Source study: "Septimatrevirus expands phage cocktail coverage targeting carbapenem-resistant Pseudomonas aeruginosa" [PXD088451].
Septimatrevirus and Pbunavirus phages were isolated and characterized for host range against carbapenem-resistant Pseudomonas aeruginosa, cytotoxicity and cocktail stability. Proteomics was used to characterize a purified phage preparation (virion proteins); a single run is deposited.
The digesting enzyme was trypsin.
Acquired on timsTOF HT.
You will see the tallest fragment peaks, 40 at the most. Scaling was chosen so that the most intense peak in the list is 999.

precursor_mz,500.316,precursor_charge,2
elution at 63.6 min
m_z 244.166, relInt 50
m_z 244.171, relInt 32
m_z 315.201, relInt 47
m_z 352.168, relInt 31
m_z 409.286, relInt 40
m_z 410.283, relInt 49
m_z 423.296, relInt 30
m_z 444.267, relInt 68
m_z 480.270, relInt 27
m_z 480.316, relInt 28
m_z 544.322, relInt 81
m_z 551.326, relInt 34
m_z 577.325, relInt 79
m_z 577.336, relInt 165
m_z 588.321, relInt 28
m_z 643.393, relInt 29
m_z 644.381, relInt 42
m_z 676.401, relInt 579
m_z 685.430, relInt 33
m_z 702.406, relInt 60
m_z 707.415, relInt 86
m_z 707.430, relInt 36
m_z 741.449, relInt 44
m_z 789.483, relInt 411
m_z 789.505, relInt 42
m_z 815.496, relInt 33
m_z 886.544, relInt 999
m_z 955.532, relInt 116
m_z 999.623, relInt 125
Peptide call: LPIVVYAPK (prob. 99%)
PTMs: none; Molecular formula: C50H82N10O11; Calculated monoisotopic mass: 998.6165 Da; Explained intensity: 71%; Bond coverage: 6 of 8; Residues the ladder does not order: V5-Y6, P8-K9
Assigned peaks: 244.166 y2; 315.201 y3; 423.296 b4; 577.336 y5; 676.401 y6; 685.430 b6; 789.483 y7; 886.544 y8; 999.623 p